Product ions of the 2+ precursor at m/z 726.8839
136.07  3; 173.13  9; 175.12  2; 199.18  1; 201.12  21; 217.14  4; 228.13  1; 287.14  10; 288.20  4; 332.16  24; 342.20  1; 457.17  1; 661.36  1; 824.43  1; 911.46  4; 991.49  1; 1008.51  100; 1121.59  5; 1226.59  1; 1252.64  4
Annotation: y1 +R at 175.12 | y2 +L at 288.20 | y5 +MIE at 661.36 | y6 +Y at 824.43 | y7 +S at 911.46 | y8 +P at 1008.51 | y9 +I at 1121.59 | y10 +M at 1252.64 | b2 +SL at 201.12 | b3 +M at 332.16 | y8-NH3 at 991.49 | a2 at 173.13 | immonium Y at 136.07
Peptide: SLMIPSYMIELR
Assignment confidence: 99%
Other contenders: none
Mods: none
Formula: C65H109N15O18S2
Bond coverage: 8 of 11
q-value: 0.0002
Precursor neutral mass: 1451.753 Da
Order taken from the database: S1-L2, M8-E10

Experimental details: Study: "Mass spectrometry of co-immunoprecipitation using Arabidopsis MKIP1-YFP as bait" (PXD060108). Species of origin: Arabidopsis thaliana. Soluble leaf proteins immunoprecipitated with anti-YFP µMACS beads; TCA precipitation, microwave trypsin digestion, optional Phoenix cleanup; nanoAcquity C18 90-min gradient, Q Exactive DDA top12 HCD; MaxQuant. Sample details: strain: Col-0; extract: anti-YFP co-immunoprecipitate. The digest was prepared with trypsin. Mass spectrometer: Q Exactive. Charge deconvolution was applied to those fragments whose charge was readable.